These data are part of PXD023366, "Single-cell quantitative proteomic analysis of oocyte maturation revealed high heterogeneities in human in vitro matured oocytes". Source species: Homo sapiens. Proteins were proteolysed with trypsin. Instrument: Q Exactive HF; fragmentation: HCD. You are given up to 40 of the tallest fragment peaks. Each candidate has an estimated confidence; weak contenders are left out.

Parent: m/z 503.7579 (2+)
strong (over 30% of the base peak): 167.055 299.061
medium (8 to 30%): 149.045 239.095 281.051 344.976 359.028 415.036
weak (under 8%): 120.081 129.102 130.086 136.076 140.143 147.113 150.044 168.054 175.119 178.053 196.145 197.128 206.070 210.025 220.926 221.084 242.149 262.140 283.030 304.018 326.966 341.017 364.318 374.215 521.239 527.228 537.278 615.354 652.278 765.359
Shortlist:
1. QLLMGMADK (highly likely)
Modified residues: none
Theoretical neutral mass: 1005.4987 Da
Intensity explained: 5%
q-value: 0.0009
Protein: Sorting nexin-30 (SNX30, Q5VWJ9)
Protein's organism: Homo sapiens
Neutral mass: 1005.501 Da
Annotated peaks: 129.102 -> y1-H2O, 130.086 -> y1-NH3, 147.113 -> y1, 242.149 -> b2, 262.140 -> y2, 521.239 -> y5, 652.278 -> y6, 765.359 -> y7